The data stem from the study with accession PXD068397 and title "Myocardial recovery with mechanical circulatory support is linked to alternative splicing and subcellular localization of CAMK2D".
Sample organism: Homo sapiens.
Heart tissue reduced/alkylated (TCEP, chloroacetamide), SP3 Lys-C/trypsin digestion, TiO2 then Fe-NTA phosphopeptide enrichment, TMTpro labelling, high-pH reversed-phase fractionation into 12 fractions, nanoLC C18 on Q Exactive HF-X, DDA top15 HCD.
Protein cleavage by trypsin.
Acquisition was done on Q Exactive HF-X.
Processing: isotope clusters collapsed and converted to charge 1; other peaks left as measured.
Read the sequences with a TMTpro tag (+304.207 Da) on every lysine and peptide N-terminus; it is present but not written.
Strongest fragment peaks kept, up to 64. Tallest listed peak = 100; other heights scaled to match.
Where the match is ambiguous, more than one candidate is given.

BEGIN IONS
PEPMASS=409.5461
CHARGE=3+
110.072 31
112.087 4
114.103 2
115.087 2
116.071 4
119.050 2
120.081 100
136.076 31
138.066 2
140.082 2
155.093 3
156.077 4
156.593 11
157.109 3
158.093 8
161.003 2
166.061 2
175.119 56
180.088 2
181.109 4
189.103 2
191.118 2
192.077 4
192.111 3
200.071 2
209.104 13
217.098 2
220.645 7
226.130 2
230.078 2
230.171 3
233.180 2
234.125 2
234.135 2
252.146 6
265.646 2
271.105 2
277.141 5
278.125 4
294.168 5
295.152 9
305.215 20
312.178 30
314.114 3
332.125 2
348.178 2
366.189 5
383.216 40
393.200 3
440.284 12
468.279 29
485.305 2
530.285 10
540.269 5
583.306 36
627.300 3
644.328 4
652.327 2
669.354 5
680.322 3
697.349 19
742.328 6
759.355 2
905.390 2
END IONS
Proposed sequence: YDNFAHR
P(correct): 0.99
PTMs: only the fixed ones
Calculated mass: 1225.6165 Da
Matched intensity: 85%
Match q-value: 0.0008
Order not fixed by the main ion series: none
Peak annotations:
y_1 +R: 175.119
y_2 +H: 312.178
y_2 2+: 156.593
y_3 +A: 383.216
y_3 2+: 192.111
y_4 +F: 530.285
y_4 2+: 265.646
y_5 +N: 644.328
y_6 +D: 759.355
b_1 +Y: 468.279
b_2 +D: 583.306
b_3 +N: 697.349
y_1-H2O: 157.109
y_1-NH3: 158.093
y_2-H2O: 294.168
y_2-NH3: 295.152
y_3-NH3: 366.189
y_5-NH3: 627.300
y_6-NH3: 742.328
b_3-NH3: 680.322
a_1: 440.284
a_3: 669.354
int AH-CO: 181.109
int AH: 209.104
int DN: 230.078
Imm-H: 110.072
Imm-R-NH3: 112.087
Imm-F: 120.081
Imm-Y: 136.076
tag ion: 305.215